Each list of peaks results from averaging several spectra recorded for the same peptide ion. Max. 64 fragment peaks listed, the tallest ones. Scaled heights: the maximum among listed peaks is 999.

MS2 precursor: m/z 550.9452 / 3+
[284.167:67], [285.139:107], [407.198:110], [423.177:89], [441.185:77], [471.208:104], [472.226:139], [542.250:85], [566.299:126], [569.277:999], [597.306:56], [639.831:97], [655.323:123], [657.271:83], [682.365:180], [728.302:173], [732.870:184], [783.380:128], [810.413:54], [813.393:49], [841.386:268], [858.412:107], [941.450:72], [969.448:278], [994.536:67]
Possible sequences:
1. GEWFHALQLPGMHK 99%
Mods: none; Matched intensity: 84%; Backbone bonds with an ion: 10 of 13
Annotation:
mz,ion
284.17,y2
285.14,y5^2
423.18,int PGMH
471.21,int WFH
472.23,y4
542.25,int WFHA
566.30,y10^2
569.28,y5
639.83,y11^2
657.27,b5
682.37,y6
728.30,b6
732.87,y12^2
810.41,y7
813.39,a7
841.39,b7
941.45,a8
969.45,b8
994.54,y9

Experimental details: The analysed material came from Zea mays. Frag. method: CID.